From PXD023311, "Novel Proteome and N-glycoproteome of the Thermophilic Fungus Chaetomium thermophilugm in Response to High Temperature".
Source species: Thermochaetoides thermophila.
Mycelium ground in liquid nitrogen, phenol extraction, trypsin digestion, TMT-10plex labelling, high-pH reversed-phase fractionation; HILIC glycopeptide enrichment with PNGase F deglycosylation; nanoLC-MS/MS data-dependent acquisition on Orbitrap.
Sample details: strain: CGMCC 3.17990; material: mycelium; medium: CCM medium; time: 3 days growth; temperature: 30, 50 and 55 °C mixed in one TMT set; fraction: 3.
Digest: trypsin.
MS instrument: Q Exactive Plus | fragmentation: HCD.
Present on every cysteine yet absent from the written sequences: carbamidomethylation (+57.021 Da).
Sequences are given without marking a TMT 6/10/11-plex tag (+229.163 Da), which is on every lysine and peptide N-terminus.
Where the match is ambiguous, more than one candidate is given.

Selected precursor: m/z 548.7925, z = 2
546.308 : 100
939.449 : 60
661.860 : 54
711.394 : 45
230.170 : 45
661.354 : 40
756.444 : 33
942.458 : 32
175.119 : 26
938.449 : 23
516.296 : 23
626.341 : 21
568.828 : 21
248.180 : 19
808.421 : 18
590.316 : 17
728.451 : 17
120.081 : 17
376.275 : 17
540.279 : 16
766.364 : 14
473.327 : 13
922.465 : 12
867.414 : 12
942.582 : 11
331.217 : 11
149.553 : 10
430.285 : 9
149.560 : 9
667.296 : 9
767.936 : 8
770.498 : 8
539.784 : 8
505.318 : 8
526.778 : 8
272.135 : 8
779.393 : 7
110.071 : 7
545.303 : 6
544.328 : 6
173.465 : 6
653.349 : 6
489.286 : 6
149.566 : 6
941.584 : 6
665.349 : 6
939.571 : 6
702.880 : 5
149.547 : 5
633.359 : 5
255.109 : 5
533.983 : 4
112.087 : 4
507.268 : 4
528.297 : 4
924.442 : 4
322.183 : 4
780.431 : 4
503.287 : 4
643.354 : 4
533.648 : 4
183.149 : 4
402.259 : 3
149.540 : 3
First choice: TVCAFNR
Confidence in the match: 99%
Calculated mass: 1095.5698 Da; Precursor mass error: +0.6 ppm; Share of listed intensity explained: 28%; Bond coverage: 6 of 6; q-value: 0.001; Protein match: 6-phosphogluconate dehydrogenase, decarboxylating (CTHT_0060270, G0SEZ8); Protein positions: 66-72; Taxon: Chaetomium thermophilum; Neutral mass: 1095.570 Da; Specificity: one end was not made by the enzyme; Order not fixed by the main ion series: none
Annotated peaks: 112.087 = immonium R-NH3; 120.081 = immonium F; 175.119 = y1; 230.170 = whole tag; 272.135 = y2-NH3; 331.217 = b1; 430.285 = b2; 507.268 = y4; 539.784 = prec-H2O++; 540.279 = prec-NH3++; 590.316 = b3; 633.359 = a4; 661.354 = b4; 667.296 = y5; 766.364 = y6; 780.431 = a5; 808.421 = b5; 922.465 = b6